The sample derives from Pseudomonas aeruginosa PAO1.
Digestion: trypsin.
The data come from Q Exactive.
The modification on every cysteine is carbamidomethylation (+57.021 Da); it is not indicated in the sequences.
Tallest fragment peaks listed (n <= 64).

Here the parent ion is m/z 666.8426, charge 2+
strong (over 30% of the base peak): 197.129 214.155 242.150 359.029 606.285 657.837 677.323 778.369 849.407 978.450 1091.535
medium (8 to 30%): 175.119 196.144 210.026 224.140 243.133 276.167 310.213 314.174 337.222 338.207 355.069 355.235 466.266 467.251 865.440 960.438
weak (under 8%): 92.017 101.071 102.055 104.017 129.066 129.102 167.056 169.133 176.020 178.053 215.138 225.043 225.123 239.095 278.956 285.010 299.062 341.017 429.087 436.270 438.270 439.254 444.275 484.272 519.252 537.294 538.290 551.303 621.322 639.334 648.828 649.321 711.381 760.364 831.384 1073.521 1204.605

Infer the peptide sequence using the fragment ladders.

Converting the precursor at m/z 666.8426 (2+) to neutral mass gives 1331.671 Da.

In the y series, reading runs from the C-terminus and begins at water plus a proton (19.018):
y1 175.119: +156.101 = R
y2 276.167: +101.048 = T
y4 519.252: +243.085 = a gap that fits D + Q, or E + N, or G + W (order open)
y5 606.285: +87.033 = S
y6 677.323: +71.038 = A
y7 778.369: +101.046 = T
y8 849.407: +71.038 = A
y9 978.450: +129.043 = E
y10 1091.535: +113.085 = L/I
From the final y ion to the full peptide (MH+): 241.14 = a gap that fits L/I + Q (order open)

b ions read from the N-terminal end; the starting point is a proton (1.007):
b2 242.150: +241.143 = a gap that fits L/I + Q (order open)
b3 355.235: +113.085 = L/I
b4 484.272: +129.037 = E

These singly charged ions give only part of the sequence: [gap 241.143]LEATAS[gap 243.085]TR. Each L may be isoleucine.

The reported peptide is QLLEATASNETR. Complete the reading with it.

241.143 = QL (calculated 241.143)
243.085 = NE (calculated 243.086)
Peptide mass: 1331.668 Da (calculated).

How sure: almost certain
What each peak is: 175.12 (y1 +R); 276.17 (y2 +T); 519.25 (y4 +NE); 606.29 (y5 +S); 677.32 (y6 +A); 778.37 (y7 +T); 849.41 (y8 +A); 978.45 (y9 +E); 1091.54 (y10 +L); 242.15 (b2 +QL); 355.24 (b3 +L); 484.27 (b4 +E); 760.36 (y7-H2O); 960.44 (y9-H2O); 1073.52 (y10-H2O); 224.14 (b2-H2O); 225.12 (b2-NH3); 337.22 (b3-H2O); 338.21 (b3-NH3); 466.27 (b4-H2O); 467.25 (b4-NH3); 538.29 (b5-NH3); 639.33 (b6-NH3); 101.07 (a1); 214.16 (a2); 657.84 (p-H2O^2); 215.14 (int(LE-CO)); 243.13 (int(LE)); 314.17 (int(LEA)); 102.06 (Imm-E)